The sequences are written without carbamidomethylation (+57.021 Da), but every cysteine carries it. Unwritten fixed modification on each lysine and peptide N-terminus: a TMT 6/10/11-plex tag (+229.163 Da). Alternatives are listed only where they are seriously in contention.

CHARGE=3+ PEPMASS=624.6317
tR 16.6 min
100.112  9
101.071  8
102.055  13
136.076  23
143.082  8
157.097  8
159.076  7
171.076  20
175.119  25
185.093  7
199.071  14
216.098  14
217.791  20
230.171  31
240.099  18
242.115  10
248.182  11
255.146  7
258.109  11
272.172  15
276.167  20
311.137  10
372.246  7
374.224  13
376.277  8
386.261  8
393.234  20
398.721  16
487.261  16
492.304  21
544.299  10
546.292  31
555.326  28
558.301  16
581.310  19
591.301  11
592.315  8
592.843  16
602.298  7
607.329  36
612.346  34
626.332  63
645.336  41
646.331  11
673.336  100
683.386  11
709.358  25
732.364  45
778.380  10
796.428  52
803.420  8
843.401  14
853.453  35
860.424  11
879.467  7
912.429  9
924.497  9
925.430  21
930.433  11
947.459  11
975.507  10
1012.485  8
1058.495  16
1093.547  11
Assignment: GVCYSESQSSASQPR [very strong]
PTMs: only the fixed ones
Formula: C73[13C]4H123N22[15N]O29S
Monoisotopic mass: 1870.8682 Da
Precursor error: +2.7 ppm
Intensity explained: 34%
Bonds covered: 11 of 14
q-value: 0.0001
Source protein: Chloride channel protein (Clcn6, A6IU39)
Position in protein: 758-772
Protein's organism: Rattus norvegicus
Residues the ladder does not order: G1-V2, S5-E6, S12-Q13
Ion assignments:
y7	732.36
y6	645.34
b3	546.29
cleaved tag	230.17
y1	175.12
b4	709.36
immonium Y	136.08
b6	925.43
y4	487.26
y5	558.30
y10-H2O	1058.50
y2	272.17
y8-NH3	843.40
immonium E	102.06
y9-NH3	930.43
y9	947.46
y8	860.42
b5-H2O	778.38
immonium Q	101.07
b2	386.26
y2-NH3	255.15

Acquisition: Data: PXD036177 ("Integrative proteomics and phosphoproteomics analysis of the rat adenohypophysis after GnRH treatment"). The sample under study is from Rattus norvegicus. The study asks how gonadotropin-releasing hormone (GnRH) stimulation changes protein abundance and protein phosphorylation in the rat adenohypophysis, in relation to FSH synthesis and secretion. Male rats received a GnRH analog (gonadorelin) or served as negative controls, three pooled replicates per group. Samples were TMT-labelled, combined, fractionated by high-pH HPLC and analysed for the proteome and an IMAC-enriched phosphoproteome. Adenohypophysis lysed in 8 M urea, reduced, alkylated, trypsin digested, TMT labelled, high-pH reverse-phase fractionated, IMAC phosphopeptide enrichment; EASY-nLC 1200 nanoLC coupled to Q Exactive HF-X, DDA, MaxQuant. Sample conditions: material: adenohypophysis; multiplexed conditions: negative control and GnRH (gonadorelin) treated. Enzymatic digestion was performed using trypsin. Fragmentation technique: HCD.